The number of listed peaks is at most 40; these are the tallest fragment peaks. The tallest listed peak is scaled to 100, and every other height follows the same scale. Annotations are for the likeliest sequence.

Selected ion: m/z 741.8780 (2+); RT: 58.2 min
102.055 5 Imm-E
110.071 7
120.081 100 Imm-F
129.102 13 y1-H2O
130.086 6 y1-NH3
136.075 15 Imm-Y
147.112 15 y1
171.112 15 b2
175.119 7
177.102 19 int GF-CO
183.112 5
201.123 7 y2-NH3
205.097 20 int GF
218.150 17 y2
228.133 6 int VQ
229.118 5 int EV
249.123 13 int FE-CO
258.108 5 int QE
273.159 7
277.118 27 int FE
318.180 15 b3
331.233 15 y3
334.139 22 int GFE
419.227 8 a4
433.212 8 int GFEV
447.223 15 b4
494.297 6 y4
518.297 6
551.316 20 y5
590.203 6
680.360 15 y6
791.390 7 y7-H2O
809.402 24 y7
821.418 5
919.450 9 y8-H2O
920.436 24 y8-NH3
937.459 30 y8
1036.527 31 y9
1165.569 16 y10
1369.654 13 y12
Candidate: IGFEVQEEGYLAK (0.99)
PTMs: none | Precursor error: +0.8 ppm | Intensity explained: 93% | Bond coverage: 12 of 12 | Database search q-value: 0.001 | Observed mass: 1481.741 Da | Order not fixed by the main ion series: none

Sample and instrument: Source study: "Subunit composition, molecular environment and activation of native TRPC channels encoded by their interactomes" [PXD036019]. Species listed for the study: Mus musculus and Rattus norvegicus. Sample details: material: brain plasma membrane-enriched fraction; genotype: TRPC1 knockout; treatment: affinity purification with anti-TRPC1 antibodies (1A+1B); extract: solubilised in ComplexioLyte CL-91. Digestion of the proteins employed trypsin.